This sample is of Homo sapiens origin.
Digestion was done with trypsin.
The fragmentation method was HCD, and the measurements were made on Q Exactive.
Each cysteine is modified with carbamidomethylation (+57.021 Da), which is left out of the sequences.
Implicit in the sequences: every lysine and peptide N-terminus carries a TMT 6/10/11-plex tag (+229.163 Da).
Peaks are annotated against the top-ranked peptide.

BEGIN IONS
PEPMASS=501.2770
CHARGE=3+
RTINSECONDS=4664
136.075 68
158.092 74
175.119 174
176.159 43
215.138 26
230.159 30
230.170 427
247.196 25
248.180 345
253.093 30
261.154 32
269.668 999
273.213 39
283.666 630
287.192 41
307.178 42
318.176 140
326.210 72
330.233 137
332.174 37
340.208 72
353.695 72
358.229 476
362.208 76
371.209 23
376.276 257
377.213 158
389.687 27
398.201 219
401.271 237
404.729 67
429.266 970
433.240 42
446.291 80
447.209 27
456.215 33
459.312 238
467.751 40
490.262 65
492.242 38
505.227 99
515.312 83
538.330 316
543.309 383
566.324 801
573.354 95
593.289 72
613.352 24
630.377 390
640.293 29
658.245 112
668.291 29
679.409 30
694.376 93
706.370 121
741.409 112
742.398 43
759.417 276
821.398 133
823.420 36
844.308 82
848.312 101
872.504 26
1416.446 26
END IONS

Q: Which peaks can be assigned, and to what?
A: 429.27 b2, 566.32 b3, 283.67 b3^2+, 358.23 b1, 230.17 intact tag, 630.38 y4-CH4SO, 538.33 a3, 759.42 y5-CH4SO, 376.28 y1, 459.31 y2-CH4SO, 401.27 a2, 330.23 a1, 573.35 y3-CH4SO, 694.38 y4, 340.21 b4^2+, 404.73 b5^2+, 490.26 b7^2+, 433.24 b6^2+, 823.42 y5, 679.41 b4, 872.50 y6-CH4SO

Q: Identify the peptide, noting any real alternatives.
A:
1) QAHIEGNM(+15.99)K (99%)